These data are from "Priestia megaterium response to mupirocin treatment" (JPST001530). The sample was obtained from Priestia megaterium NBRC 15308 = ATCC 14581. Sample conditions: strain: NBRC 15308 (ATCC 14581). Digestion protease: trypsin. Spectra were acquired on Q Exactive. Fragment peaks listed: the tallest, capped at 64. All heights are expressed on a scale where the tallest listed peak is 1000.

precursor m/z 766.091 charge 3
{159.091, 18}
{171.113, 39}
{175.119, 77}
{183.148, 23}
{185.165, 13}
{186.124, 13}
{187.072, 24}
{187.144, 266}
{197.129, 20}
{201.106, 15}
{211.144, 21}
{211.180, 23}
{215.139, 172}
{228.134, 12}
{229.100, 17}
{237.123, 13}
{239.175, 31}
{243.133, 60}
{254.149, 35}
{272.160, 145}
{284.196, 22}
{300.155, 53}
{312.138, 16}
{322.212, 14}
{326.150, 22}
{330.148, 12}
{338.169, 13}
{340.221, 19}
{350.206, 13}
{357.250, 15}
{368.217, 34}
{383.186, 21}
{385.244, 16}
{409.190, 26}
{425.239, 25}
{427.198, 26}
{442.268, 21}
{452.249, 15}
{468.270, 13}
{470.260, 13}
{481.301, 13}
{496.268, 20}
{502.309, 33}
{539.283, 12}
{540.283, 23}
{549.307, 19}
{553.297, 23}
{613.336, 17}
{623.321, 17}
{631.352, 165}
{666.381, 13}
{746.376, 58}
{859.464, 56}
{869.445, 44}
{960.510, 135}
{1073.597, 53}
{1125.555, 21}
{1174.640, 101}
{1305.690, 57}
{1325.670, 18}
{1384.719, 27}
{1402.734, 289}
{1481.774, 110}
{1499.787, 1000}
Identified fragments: {"y1+ +R": 175.12, "y4+ +QAK": 502.31, "y5+ +E": 631.35, "y6+ +D": 746.38, "y7+ +L": 859.46, "y8+ +T": 960.51, "y9+ +L": 1073.60, "y10+ +T": 1174.64, "y11+ +M": 1305.69, "y12+ +P": 1402.73, "y13+ +P": 1499.79, "b2+ +TL": 215.14, "b3+ +G": 272.16, "b4+ +L": 385.24, "y5-H2O+": 613.34, "y12-H2O+": 1384.72, "y13-H2O+": 1481.77, "b2-H2O+": 197.13, "b3-H2O+": 254.15, "b6-H2O+": 553.30, "b7-H2O+": 666.38, "a2+": 187.14, "a4+": 357.25, "internal-LG": 171.11, "internal-LP-CO": 183.15, "internal-EG": 187.07, "internal-PM-CO": 201.11, "internal-LP": 211.14, "internal-PM": 229.10, "internal-LE": 243.13, "internal-LGL": 284.20, "internal-GLE": 300.16, "internal-PMT-H2O": 312.14, "internal-PMT": 330.15, "internal-PPMT": 427.20, "internal-PPMTL": 540.28}
ID: TLGLEGLLPPMTLTLDEQAKR
Certainty: confident
Mods: none; Molecular formula: C101H174N26O32S; Theoretical neutral mass: 2295.2508 Da; Intensity explained: 86%; Source protein: malate dehydrogenase (oxaloacetate-decarboxylating) (BG04_4361, A0A0B6AWL7); Species: Priestia megaterium; Neutral mass: 2295.251 Da; Order taken from the database: T1-L2, E5-L8, Q18-K20